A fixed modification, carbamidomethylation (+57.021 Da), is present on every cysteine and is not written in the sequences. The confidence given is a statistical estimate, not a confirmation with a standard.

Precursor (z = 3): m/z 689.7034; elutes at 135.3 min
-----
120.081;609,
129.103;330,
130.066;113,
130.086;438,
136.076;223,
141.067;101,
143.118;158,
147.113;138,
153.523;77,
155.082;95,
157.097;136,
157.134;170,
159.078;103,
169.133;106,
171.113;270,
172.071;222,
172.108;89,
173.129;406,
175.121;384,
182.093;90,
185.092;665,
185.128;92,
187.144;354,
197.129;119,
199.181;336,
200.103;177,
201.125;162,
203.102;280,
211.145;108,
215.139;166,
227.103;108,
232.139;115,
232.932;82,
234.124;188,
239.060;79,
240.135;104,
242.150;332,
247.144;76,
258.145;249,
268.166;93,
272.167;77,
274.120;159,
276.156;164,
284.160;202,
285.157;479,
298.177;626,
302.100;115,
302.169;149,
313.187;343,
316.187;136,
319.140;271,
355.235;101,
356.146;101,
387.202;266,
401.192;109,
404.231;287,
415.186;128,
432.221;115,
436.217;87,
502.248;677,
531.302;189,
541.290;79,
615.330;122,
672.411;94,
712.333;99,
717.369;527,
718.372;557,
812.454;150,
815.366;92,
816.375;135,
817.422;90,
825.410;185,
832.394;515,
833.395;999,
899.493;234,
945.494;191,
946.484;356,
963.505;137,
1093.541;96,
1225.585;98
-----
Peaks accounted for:
129.103  y1-H2O
130.066  y2-NH3^2
130.086  y1-NH3
147.113  y1
185.092  b2-H2O
203.102  b2
258.145  y2-H2O
276.156  y2
298.177  b3-H2O
313.187  IQA internal
316.187  b3
355.235  LIQ internal
356.146  PEE internal
502.248  y4
615.330  y5
718.372  b14-NH3^2
1225.585  y11
Putative peptide: TTLIQAITGVDTTHLPEEK [90%]
Modified residues: none
Monoisotopic mass: 2066.0895 Da
Precursor error: -0.6 ppm
Cleavages seen: 7 of 18
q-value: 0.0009
Source protein: Selenocysteine-specific elongation factor (selB, B4F0R9)
Species: Proteus mirabilis
Measured neutral mass: 2066.088 Da

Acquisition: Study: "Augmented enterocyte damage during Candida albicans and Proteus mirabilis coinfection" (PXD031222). The study covers Candida albicans and Proteus mirabilis HI4320. Conditions of this sample: strain: HI4320; medium: KBM cell culture medium; treatment: none (unconditioned medium); time: 5 h. Protein cleavage by trypsin. Measured on Q Exactive HF.